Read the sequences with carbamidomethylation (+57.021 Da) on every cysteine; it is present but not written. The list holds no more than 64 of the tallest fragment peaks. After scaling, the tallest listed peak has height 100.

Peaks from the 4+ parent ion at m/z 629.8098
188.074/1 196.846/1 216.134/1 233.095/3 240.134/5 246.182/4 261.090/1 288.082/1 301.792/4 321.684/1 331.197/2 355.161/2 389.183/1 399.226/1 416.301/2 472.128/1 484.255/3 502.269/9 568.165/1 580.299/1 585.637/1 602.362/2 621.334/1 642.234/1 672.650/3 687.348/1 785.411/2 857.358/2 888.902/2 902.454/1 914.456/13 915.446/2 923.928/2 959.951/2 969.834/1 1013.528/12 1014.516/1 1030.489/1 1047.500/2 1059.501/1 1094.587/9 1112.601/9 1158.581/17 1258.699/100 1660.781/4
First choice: MEKLPAADGDDSKPGPSAM(ox)GELRK
Confidence: 0.90
Chemical formula: C104H174N30O38S2; Calculated mass: 2515.2047 Da; Precursor error: +2.2 ppm; Matched intensity: 22%; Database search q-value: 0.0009; From protein: Orotate phosphoribosyltransferase (SMACR_01699, A0A8S9A5H5); Position in protein: 168-191; Organism: Sordaria macrospora; Measured neutral mass: 2515.210 Da
Assigned peaks:
233.10 → a2
261.09 → b2
389.18 → b3
416.30 → y3
484.26 → b4-H2O
502.27 → b4
602.36 → y5
923.93 → y18++
1094.59 → y11-CH4SO
1158.58 → y11
1660.78 → y16

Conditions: Organism of origin: Sordaria macrospora. The proteins were cleaved with trypsin.